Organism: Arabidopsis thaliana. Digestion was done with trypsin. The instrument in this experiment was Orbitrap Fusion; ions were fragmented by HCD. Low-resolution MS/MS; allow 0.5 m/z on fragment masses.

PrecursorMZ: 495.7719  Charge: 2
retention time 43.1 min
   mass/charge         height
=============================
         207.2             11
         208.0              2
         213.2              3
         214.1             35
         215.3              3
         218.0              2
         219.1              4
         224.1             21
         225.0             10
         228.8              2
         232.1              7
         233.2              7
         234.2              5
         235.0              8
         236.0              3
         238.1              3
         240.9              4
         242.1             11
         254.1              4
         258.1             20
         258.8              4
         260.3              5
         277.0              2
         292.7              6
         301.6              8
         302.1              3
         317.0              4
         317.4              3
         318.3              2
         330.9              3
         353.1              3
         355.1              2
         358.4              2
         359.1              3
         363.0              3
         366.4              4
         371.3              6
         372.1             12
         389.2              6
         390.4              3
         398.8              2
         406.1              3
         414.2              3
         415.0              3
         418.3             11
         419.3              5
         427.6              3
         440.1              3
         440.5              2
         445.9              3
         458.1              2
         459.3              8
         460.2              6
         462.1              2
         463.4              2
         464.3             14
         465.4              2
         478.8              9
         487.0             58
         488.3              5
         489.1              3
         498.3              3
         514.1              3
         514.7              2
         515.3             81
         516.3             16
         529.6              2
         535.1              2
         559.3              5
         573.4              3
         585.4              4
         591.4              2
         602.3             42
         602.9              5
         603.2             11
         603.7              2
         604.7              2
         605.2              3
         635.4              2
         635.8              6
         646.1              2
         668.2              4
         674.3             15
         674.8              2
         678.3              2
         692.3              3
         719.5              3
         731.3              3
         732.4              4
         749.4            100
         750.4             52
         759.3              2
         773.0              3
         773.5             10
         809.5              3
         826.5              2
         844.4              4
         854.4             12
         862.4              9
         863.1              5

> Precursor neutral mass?
989.529 Da, where the mass equals 2 times (m/z − 1.00728).

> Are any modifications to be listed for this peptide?
No modifications to list.

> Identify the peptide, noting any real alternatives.
QLFSPSVGR
Confidence in the match: 0.99
Other candidates: -

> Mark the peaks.
214.1 a2 or y2-H2O | 224.1 b2-H2O | 232.1 y2 | 242.1 b2 | 258.1 y5²⁺ | 301.6 y6²⁺ | 372.1 b3-NH3 | 389.2 b3 | 418.3 y4 | 487.0 prec-H2O²⁺ | 515.3 y5 | 516.3 y5 isotope | 602.3 y6 | 732.4 y7-NH3 | 749.4 y7 | 750.4 y7 isotope | 759.3 b7 | 844.4 y8-H2O | 862.4 y8

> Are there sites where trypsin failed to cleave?
The peptide contains none.